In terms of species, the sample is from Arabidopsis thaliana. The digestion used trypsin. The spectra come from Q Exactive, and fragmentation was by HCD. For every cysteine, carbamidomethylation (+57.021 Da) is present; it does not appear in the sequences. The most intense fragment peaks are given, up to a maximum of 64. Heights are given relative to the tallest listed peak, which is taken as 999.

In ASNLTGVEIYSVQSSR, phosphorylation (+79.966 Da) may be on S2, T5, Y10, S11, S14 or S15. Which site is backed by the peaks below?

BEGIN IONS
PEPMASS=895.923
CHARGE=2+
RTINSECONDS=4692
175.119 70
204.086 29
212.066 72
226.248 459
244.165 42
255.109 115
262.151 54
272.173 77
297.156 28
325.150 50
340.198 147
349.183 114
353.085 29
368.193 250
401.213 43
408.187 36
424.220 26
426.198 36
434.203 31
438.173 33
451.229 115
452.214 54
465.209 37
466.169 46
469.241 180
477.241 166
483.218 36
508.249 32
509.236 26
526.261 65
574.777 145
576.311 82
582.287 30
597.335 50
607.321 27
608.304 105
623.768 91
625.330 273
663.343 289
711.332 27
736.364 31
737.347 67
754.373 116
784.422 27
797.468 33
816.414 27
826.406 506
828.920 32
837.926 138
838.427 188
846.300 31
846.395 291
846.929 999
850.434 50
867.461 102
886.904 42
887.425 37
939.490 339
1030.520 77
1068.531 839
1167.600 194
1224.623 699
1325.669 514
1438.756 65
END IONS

Compatible with b4 at 466.169, y12 at 1325.669 and y13 at 1438.756: S2. Not compatible: T5. y9 at 1068.531, y11 at 1224.623 and y12 at 1325.669 will fit S2 but will not fit Y10. The modification must be on S2, not on S11, to fit y9 at 1068.531, y11 at 1224.623 and y12 at 1325.669. The modification lies on S2, hence AS[Phospho]NLTGVEIYSVQSSR.

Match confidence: 99%
Assigned peaks:
846.929: precursor-H3PO4++
1068.531: y9
1224.623: y11
1325.669: y12
826.406: y7
939.490: y8
663.343: y6
625.330: b7-H3PO4
368.193: b4-H3PO4
1167.600: y10
469.241: b5-H3PO4
477.241: y4
754.373: b8-H3PO4
255.109: b3-H3PO4
349.183: y3
867.461: b9-H3PO4
576.311: y5
1030.520: b10-H3PO4
175.119: y1
1438.756: y13
526.261: b6-H3PO4
262.151: y2
466.169: b4
438.173: a4
353.085: b3